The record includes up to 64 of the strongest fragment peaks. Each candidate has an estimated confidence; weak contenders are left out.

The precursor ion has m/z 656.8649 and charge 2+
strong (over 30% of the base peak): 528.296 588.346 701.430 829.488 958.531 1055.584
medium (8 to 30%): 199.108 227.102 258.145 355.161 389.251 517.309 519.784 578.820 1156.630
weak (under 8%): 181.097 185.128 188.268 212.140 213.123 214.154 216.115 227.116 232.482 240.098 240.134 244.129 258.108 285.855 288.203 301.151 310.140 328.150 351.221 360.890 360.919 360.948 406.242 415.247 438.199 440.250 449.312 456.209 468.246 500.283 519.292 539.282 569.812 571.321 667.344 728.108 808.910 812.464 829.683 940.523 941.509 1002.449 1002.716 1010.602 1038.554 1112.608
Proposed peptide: GVTPEQIAQTLR
Reliability: 0.99
PTMs: none | Error: +0.4 ppm | Bond coverage: 9 of 11 | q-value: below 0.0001 | Source protein: AcrB/AcrD/AcrF family protein (CT2047, Q8KAV4) | Taxon: Chlorobaculum tepidum
Interpreted peaks: 1055.584: y9; 829.488: y7; 588.346: y5; 528.296: y9++; 701.430: y6; 958.531: y8; 227.102: internal PE; 355.161: internal PEQ; 199.108: internal TP; 578.820: y10++; 517.309: y4; 519.784: y9-NH3++; 1156.630: y10; 258.145: b3; 389.251: y3; 812.464: y7-NH3; 468.246: internal PEQI; 940.523: y8-H2O; 406.242: y7-H2O++; 456.209: internal TPEQ; 185.128: internal IA; 519.292: y9-H2O++; 288.203: y2; 941.509: y8-NH3; 310.140: internal TPE-H2O; 571.321: y5-NH3; 539.282: internal PEQIA; 258.108: internal EQ; 328.150: internal TPE; 569.812: y10-H2O++; 181.097: internal TP-H2O; 415.247: y7++; 667.344: internal PEQIAQ; 1038.554: y9-NH3; 240.098: internal EQ-H2O; 301.151: internal AQT; 240.134: b3-H2O; 500.283: y4-NH3; 351.221: y6++

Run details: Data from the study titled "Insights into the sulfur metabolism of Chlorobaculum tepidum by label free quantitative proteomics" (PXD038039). Taxonomy: Chlorobaculum tepidum TLS. The sample: material: whole cell lysate; time: 40 hours post incubation. The enzyme used for digestion was trypsin. Fragment ions were generated by HCD.